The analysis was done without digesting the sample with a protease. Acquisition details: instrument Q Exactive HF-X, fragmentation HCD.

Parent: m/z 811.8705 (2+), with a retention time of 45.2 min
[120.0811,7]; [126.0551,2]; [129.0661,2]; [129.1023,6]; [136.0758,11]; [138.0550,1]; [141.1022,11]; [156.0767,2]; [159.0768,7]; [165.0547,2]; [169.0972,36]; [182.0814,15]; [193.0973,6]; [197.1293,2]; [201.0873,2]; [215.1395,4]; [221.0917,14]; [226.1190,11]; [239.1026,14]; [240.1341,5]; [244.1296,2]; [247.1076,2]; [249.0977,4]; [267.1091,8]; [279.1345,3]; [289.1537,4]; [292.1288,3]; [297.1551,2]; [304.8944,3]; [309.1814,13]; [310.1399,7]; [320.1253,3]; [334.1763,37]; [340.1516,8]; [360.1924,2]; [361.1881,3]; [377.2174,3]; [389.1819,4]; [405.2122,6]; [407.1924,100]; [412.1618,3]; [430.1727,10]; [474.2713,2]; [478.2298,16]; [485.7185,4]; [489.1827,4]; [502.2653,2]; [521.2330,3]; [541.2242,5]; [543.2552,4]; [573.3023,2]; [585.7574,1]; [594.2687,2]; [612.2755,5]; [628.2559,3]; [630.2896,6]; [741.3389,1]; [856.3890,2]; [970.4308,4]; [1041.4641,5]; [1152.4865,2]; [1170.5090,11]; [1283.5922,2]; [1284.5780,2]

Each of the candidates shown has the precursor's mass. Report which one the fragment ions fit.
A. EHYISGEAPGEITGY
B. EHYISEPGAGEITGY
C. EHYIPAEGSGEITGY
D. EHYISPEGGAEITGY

Answer D: EHYISPEGGAEITGY.

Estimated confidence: 99%
Ions assigned:
- 136.0758: immonium Y
- 182.0814: y1
- 221.0917: y2-H2O
- 239.1026: y2
- 249.0977: b2-H2O
- 267.1091: b2
- 340.1516: y3
- 412.1618: b3-H2O
- 430.1727: b3
- 485.7185: b9²⁺
- 521.2330: b10²⁺
- 541.2242: internal PEGGAE
- 543.2552: b4
- 585.7574: b11²⁺
- 612.2755: b5-H2O
- 630.2896: b5
- 856.3890: b7
- 970.4308: b9
- 1041.4641: b10
- 1152.4865: b11-H2O
- 1170.5090: b11
- 1283.5922: b12